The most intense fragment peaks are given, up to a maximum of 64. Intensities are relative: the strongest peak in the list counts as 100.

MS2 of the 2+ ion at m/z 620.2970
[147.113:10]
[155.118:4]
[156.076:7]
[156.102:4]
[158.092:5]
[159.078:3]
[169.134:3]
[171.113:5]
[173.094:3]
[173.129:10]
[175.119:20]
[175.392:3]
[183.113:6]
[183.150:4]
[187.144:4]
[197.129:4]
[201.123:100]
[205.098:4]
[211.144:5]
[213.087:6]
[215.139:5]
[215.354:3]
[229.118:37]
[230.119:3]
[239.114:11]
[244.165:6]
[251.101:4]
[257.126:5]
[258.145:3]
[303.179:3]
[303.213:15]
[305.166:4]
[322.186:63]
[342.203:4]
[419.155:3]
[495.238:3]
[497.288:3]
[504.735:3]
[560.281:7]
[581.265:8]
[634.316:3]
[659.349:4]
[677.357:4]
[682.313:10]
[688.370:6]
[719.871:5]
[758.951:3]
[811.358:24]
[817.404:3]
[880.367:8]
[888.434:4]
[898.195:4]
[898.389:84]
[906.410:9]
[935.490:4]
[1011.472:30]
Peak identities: nothing assigned
Proposed sequence: unknown
Observed mass: 1238.579 Da

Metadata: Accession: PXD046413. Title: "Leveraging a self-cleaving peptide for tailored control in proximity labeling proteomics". Sample origin: Homo sapiens. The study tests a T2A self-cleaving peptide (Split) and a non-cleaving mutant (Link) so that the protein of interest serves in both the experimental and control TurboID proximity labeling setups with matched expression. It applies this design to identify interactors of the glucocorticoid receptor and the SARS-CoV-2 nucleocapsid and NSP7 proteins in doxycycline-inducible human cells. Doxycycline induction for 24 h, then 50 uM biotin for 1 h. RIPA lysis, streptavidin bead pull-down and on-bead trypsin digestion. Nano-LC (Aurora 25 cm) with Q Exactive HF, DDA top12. Sample conditions: material: cells; extract: streptavidin pull-down of biotinylated proteins. The proteins were cleaved with trypsin. The measurements were made on Q Exactive HF. The peak lists were processed by MaxQuant, which moves fragments of known charge to their 1+ m/z.